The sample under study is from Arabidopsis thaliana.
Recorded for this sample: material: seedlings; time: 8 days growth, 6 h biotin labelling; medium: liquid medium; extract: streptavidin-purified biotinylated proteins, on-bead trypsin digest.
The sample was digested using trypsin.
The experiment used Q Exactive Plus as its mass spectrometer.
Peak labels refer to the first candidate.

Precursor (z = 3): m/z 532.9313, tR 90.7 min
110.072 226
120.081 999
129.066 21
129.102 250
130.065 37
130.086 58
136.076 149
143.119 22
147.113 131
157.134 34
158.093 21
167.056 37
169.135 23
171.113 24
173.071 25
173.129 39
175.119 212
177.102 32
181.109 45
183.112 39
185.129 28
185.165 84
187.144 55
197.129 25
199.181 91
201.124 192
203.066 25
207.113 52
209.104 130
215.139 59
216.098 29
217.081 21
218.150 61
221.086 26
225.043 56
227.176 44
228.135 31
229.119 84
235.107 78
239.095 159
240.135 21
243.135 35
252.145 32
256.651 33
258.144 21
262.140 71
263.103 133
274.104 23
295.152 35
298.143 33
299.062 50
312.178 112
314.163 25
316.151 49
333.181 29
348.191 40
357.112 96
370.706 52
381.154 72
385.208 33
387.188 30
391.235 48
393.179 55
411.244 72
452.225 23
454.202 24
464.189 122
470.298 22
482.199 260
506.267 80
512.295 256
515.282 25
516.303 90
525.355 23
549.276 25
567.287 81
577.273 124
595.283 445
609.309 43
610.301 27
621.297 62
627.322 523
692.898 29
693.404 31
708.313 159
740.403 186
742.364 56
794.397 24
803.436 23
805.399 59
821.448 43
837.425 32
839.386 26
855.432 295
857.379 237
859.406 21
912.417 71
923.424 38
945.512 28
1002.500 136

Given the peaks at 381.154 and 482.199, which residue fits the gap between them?
The residue matching the gap of 101.045 is threonine (T), residue mass 101.048.

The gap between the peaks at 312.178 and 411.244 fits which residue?
The gap equals 99.066 and corresponds to valine (V), which has a residue mass of 99.068.

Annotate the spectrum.
175.12 = y1, 312.18 = y2, 411.24 = y3, 512.30 = y4, 256.65 = y4 2+, 627.32 = y5, 314.16 = y5 2+, 740.40 = y6, 370.71 = y6 2+, 855.43 = y7, 1002.50 = y8, 209.10 = b2, 381.15 = b4, 482.20 = b5, 595.28 = b6, 298.14 = b6 2+, 857.38 = b8, 158.09 = y1-NH3, 295.15 = y2-NH3, 609.31 = y5-H2O, 610.30 = y5-NH3, 837.43 = y7-H2O, 464.19 = b5-H2O, 577.27 = b6-H2O, 181.11 = a2, 454.20 = a5, 567.29 = a6, 129.07 = AG internal, 173.13 = TV-CO internal, 183.11 = TV-H2O internal, 187.14 = TL-CO internal, 197.13 = TL-H2O internal, 201.12 = TV internal, 215.14 = TL internal, 217.08 = DT internal, 229.12 = DI internal, 235.11 = FD-CO internal, 263.10 = FD internal, 274.10 = GDT internal, 316.15 = DTV internal, 387.19 = GDTL internal, 110.07 = H immonium, 120.08 = F immonium

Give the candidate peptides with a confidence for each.
HAGDTLFDIDTVHR - 0.99

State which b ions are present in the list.
b2, b4, b5, b6 and b8.

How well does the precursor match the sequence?
By calculation the m/z is 532.9303, which means an error of +1.8 ppm.

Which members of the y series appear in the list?
y1, y2, y3, y4, y5, y6, y7 and y8.

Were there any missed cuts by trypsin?
None present.